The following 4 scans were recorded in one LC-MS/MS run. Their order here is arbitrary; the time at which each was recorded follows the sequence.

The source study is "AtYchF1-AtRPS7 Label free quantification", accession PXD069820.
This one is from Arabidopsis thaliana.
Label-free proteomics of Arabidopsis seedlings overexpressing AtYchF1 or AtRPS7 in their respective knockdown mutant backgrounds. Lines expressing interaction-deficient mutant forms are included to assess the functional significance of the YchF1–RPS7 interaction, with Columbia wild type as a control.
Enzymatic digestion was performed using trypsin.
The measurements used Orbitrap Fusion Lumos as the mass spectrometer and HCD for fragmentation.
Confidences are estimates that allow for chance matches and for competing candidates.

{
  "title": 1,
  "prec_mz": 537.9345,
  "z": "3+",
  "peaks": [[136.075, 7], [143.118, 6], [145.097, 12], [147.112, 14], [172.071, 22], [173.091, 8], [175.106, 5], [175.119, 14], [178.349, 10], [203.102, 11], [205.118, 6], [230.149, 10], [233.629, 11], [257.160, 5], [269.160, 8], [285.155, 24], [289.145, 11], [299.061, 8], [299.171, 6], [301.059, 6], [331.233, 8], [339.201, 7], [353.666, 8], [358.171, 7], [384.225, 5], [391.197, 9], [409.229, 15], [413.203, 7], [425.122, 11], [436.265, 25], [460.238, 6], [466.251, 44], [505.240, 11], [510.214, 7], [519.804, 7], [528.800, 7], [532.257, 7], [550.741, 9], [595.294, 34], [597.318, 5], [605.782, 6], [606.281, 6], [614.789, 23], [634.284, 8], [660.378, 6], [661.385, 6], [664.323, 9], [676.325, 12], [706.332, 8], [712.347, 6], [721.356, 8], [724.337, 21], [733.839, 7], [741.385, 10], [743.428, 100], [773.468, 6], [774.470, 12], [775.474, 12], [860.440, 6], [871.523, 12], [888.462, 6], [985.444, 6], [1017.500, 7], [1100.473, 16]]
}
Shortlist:
* GNLVKN(+0.98)GGFEEGPHR (0.99)
Fragment matches:
* 172.071 = b2
* 175.119 = y1
* 205.118 = y3^2
* 233.629 = y4^2
* 257.160 = a3
* 285.155 = b3
* 289.145 = y5-H2O^2
* 353.666 = y6-H2O^2
* 358.171 = internal KN(+0.98)GG
* 384.225 = b4
* 409.229 = y3
* 466.251 = y4
* 532.257 = parent-NH3^3
* 550.741 = y10^2
* 595.294 = y5
* 605.782 = y11-H2O^2
* 606.281 = y11-NH3^2
* 614.789 = y11^2
* 664.323 = y12^2
* 706.332 = y6-H2O
* 712.347 = y13-NH3^2
* 724.337 = y6
* 741.385 = b8
* 888.462 = b9
* 985.444 = y9
* 1017.500 = b10
* 1100.473 = y10
Recorded at 16.8 min

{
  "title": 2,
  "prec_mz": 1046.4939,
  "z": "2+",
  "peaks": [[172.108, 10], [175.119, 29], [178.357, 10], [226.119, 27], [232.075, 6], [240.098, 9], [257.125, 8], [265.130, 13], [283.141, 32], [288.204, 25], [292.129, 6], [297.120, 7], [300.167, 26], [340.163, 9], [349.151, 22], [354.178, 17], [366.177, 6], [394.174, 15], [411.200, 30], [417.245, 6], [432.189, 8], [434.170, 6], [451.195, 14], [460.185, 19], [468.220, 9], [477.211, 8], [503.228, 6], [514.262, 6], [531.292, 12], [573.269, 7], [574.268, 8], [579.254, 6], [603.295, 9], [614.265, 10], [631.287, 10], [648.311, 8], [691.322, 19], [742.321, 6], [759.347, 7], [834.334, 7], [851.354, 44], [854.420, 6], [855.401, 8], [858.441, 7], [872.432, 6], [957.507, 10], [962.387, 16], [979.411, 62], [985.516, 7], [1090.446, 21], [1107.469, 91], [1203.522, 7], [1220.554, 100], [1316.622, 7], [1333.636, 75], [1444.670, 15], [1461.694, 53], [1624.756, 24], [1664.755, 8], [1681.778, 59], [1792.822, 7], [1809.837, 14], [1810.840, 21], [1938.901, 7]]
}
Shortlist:
* GPQQGYQLLQQC(+57.02)C(+57.02)NELR (0.99)
Fragment matches:
* 175.119 = y1
* 226.119 = internal PQ
* 257.125 = internal QQ
* 265.130 = b3-H2O
* 283.141 = b3
* 288.204 = y2
* 292.129 = internal YQ
* 349.151 = internal QGY
* 354.178 = internal PQQ
* 394.174 = b4-NH3
* 411.200 = b4
* 417.245 = y3
* 451.195 = b5-NH3
* 468.220 = b5
* 477.211 = internal QQGY
* 514.262 = y4-NH3
* 531.292 = y4
* 603.295 = a6
* 614.265 = b6-NH3
* 631.287 = b6
* 691.322 = y5
* 742.321 = b7-NH3
* 759.347 = b7
* 834.334 = y6-NH3
* 851.354 = y6
* 854.420 = b8-H2O
* 855.401 = b8-NH3
* 872.432 = b8
* 962.387 = y7-NH3
* 979.411 = y7
* 985.516 = b9
* 1090.446 = y8-NH3
* 1107.469 = y8
* 1203.522 = y9-NH3
* 1220.554 = y9
* 1316.622 = y10-NH3
* 1333.636 = y10
* 1444.670 = y11-NH3
* 1461.694 = y11
* 1624.756 = y12
* 1664.755 = y13-NH3
* 1681.778 = y13
* 1792.822 = y14-NH3
* 1809.837 = y14
* 1810.840 = y14 isotope
Recorded at 39.5 min

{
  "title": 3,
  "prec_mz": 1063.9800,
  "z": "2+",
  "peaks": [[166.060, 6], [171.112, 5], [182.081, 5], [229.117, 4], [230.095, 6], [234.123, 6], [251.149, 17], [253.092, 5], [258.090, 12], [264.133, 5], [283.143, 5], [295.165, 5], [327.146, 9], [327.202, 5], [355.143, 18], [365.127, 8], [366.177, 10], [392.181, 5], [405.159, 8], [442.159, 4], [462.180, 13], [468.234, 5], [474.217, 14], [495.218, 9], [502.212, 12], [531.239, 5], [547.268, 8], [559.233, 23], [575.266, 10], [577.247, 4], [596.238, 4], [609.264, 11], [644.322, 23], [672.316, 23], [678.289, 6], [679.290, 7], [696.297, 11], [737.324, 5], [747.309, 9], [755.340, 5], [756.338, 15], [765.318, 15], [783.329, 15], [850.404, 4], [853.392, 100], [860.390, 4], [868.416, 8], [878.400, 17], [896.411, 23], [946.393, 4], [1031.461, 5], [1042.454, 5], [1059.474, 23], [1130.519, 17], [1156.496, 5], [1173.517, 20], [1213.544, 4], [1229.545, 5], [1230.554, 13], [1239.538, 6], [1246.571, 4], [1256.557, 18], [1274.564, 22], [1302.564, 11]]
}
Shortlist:
* IHDENSSLYNTPPC(+57.02)FGIY (0.99)
Fragment matches:
* 171.112 = internal GI
* 182.081 = y1
* 230.095 = internal PC(+57.02)-CO
* 251.149 = b2
* 253.092 = internal HD
* 258.090 = internal PC(+57.02)
* 295.165 = y2
* 355.143 = internal PPC(+57.02)
* 365.127 = internal C(+57.02)FG
* 366.177 = b3
* 405.159 = internal PC(+57.02)F
* 462.180 = internal PC(+57.02)FG
* 495.218 = b4
* 502.212 = internal PPC(+57.02)F
* 559.233 = internal PPC(+57.02)FG
* 575.266 = internal PC(+57.02)FGI
* 609.264 = b5
* 672.316 = internal PPC(+57.02)FGI
* 678.289 = b6-H2O
* 696.297 = b6
* 756.338 = y6
* 765.318 = b7-H2O
* 783.329 = b7
* 853.392 = y7
* 868.416 = a8
* 878.400 = b8-H2O
* 896.411 = b8
* 1042.454 = b9-NH3
* 1059.474 = b9
* 1156.496 = b10-NH3
* 1173.517 = b10
* 1213.544 = y10-H2O
* 1246.571 = a11
* 1256.557 = b11-H2O
* 1274.564 = b11
Recorded at 54.0 min

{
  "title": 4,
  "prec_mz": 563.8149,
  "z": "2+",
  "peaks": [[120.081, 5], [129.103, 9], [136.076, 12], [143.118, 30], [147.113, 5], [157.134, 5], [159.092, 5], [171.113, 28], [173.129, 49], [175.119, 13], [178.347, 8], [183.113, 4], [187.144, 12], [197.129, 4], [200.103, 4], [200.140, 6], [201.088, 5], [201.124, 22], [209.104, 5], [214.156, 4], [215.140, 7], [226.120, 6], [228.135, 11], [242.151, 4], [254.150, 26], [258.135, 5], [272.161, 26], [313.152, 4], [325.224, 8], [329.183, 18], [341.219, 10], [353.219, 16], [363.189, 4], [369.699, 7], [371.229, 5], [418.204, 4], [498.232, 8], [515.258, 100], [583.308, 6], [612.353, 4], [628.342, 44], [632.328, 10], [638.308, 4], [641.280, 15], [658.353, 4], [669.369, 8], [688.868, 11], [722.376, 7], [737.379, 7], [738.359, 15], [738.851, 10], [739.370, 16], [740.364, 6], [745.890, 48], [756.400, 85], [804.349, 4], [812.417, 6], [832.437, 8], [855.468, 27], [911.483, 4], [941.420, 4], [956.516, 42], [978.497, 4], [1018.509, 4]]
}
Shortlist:
* AVTVQLPGGER (0.99)
Fragment matches:
* 143.118 = a2
* 171.113 = b2
* 173.129 = internal VT-CO
* 175.119 = y1
* 183.113 = internal VT-H2O
* 200.140 = internal VQ-CO
* 201.124 = internal VT
* 214.156 = internal QL-CO
* 228.135 = internal VQ
* 242.151 = internal QL
* 254.150 = b3-H2O
* 258.135 = y5^2
* 272.161 = b3
* 329.183 = internal TVQ
* 341.219 = internal VQL
* 353.219 = b4-H2O
* 369.699 = y7-H2O^2
* 371.229 = b4
* 418.204 = y4
* 498.232 = y5-NH3
* 515.258 = y5
* 628.342 = y6
* 739.370 = y7-NH3
* 756.400 = y7
* 855.468 = y8
* 956.516 = y9
Recorded at 27.5 min